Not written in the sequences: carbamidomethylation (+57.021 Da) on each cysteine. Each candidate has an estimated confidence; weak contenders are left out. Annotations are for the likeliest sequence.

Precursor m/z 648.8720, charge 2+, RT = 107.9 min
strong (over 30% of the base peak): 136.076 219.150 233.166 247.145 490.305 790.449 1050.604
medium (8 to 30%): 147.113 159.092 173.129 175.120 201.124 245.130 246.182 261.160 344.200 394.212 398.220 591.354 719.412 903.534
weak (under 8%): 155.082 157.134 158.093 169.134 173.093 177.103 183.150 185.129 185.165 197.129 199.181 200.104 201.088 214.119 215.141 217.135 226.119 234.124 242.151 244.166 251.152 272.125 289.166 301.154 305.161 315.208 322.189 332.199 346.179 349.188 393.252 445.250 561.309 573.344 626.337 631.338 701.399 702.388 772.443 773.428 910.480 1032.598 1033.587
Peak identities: {"147.113": "y1", "246.182": "y2", "393.252": "y3", "490.305": "y4", "591.354": "y5", "719.412": "y6", "790.449": "y7", "903.534": "y8", "1050.604": "y9", "247.145": "b2", "394.212": "b3", "573.344": "y5-H2O", "701.399": "y6-H2O", "702.388": "y6-NH3", "772.443": "y7-H2O", "773.428": "y7-NH3", "1032.598": "y9-H2O", "219.150": "a2", "157.134": "internal-LA-CO", "185.129": "internal-LA", "200.104": "internal-AQ", "217.135": "internal-PF-CO", "233.166": "internal-FL-CO", "245.130": "internal-PF", "261.160": "internal-FL", "301.154": "internal-AQT", "332.199": "internal-FLA", "344.200": "internal-PFV", "346.179": "internal-TPF", "445.250": "internal-TPFV"}
Sequence: FVFLAQTPFVK [high]
Mods: none | Formula: C66H97N13O14 | Monoisotopic mass: 1295.7278 Da | Share of listed intensity explained: 71% | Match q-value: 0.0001 | Observed mass: 1295.729 Da

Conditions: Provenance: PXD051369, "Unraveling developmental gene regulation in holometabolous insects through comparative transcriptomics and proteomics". Material from Bombyx mori was analysed. Recorded for this sample: material: whole animal; time: pupa, day 3 post-pupation; stage: pupa. For digestion, trypsin was used. Acquired on Orbitrap Exploris 480 with HCD.